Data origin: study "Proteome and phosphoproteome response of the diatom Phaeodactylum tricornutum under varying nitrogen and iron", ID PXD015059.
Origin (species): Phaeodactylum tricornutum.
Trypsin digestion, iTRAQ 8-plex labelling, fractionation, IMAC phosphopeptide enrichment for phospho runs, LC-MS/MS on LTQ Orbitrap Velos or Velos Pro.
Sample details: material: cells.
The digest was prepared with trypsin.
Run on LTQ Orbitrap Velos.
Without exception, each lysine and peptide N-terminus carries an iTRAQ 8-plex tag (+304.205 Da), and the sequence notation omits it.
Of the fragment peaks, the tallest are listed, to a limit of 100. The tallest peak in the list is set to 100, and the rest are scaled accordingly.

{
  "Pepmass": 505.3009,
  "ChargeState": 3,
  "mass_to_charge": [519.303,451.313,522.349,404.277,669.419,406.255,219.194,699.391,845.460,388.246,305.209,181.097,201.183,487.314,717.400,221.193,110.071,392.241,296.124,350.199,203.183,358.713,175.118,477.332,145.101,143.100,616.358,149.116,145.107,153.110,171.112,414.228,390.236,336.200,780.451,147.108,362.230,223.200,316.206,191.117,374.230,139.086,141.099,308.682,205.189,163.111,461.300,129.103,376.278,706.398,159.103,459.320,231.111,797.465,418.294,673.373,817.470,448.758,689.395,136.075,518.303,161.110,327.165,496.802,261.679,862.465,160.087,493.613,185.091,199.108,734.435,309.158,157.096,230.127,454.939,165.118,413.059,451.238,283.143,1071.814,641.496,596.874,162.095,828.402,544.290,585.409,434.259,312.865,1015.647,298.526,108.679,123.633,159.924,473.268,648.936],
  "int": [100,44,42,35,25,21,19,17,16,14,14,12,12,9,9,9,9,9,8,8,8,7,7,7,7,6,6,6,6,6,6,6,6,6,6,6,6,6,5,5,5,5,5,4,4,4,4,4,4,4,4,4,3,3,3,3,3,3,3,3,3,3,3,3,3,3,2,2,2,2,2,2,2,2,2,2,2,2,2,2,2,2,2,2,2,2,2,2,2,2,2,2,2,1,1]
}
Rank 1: VN[+0.9840]PTQFAK (high, 99%)
Chemical formula: C55[13C]14H112N16[15N]2O19
Monoisotopic mass: 1512.8762 Da
Mass error: +3.1 ppm
Protein's organism: Phaeodactylum tricornutum
Precursor neutral mass: 1512.881 Da
Order not fixed by the main ion series: none
Peak identities:
  261.679 y2(2+)
  305.209 intact tag
  327.165 PTQ internal
  376.278 a1
  404.277 b1
  451.313 y1
  519.303 b2
  522.349 y2
  616.358 b3
  669.419 y3
  699.391 b4-H2O
  717.400 b4
  780.451 y4-NH3
  797.465 y4
  817.470 a5
  845.460 b5